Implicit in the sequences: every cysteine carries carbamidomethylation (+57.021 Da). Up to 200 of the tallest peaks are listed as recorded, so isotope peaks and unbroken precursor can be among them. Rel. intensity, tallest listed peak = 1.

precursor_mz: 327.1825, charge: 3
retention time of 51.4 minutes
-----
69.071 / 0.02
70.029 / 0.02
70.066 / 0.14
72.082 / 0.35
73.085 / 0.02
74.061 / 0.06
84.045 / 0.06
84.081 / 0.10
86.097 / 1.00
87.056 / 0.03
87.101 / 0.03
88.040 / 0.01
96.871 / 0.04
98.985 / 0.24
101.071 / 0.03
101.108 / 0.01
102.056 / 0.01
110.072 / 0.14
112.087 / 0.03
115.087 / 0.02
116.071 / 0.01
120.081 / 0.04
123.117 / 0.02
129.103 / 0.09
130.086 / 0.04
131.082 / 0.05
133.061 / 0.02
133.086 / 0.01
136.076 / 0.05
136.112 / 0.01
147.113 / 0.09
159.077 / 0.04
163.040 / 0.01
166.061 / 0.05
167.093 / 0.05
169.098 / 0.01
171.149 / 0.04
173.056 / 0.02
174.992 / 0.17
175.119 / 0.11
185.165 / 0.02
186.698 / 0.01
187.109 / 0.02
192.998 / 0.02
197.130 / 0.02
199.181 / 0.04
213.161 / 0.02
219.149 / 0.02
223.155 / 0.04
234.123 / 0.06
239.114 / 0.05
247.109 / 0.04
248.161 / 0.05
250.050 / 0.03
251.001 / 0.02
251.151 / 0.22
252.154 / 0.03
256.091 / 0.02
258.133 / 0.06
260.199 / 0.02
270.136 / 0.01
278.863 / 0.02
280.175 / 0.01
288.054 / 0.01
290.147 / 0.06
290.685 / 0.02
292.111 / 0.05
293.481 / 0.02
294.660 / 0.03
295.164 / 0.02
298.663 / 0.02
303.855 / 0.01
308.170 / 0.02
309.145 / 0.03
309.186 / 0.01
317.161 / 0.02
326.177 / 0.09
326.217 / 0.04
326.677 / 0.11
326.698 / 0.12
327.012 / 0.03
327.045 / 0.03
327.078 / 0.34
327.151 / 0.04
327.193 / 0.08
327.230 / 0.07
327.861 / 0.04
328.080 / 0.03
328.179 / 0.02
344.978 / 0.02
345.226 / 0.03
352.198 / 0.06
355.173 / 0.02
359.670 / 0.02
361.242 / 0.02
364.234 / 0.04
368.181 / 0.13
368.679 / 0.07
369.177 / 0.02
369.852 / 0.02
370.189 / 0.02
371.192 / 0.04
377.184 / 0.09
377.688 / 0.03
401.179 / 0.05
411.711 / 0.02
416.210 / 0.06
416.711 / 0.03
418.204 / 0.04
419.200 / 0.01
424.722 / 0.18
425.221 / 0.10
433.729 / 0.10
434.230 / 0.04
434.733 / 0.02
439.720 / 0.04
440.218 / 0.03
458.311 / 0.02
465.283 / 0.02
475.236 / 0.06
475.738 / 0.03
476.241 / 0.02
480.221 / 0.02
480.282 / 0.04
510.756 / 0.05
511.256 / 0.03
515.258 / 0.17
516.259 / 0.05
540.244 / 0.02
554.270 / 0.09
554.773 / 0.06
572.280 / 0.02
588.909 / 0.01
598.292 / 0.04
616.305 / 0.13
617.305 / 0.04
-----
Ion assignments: Imm-P 70.066; Imm-T 74.061; Imm-Q-NH3 84.045; Imm-L/I 86.097; Imm-L/I M+1 87.101; Imm-D 88.040; Imm-Q 101.071; Imm-H 110.072; Imm-R-NH3 112.087; y1+ 175.119; a2+ 199.181; internal LH-CO 223.155; internal HT 239.114; internal LH 251.151; internal LH M+1 252.154; y4++ 258.133; y2+ 290.147; internal LHT 352.198; b3+ 364.234; y6-H2O++ 368.181; y6-H2O++ M+1 368.679; y6++ 377.184; y6++ M+1 377.688; y3-NH3+ 401.179; y3+ 418.204; y7-H2O++ 424.722; y7-H2O++ M+1 425.221; y7++ 433.729; y7++ M+1 434.230; y7++ M+2 434.733; b4+ 465.283; y4+ 515.258; y4+ M+1 516.259; y5-H2O+ 598.292; y5+ 616.305; y5+ M+1 617.305
Top candidate: LLHTPQDR
Match probability: 99%
PTMs: none; Chemical formula: C42H70N14O13; Calculated mass: 978.5247 Da; Precursor mass error: +1.0 ppm; Share of listed intensity explained: 45%; Bond coverage: 7 of 7; Protein: Protein SST2 (SST2, P11972); Protein positions: 113-120; Neutral mass: 978.526 Da; Residues whose order the peaks leave open: none

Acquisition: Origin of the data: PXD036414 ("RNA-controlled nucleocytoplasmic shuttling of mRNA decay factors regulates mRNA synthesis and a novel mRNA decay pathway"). The sample originates from Saccharomyces cerevisiae. FLAG-tagged Xrn1 interactome affinity purified from yeast, separated by SDS-PAGE, in-gel trypsin digestion, LC-MS/MS on Q Exactive. Sample details: treatment: anti-FLAG pull-down (bait Xrn1-FLAG); extract: SDS-PAGE in-gel tryptic digest. Proteins were proteolysed with trypsin. Which instrument and fragmentation? Q Exactive and HCD.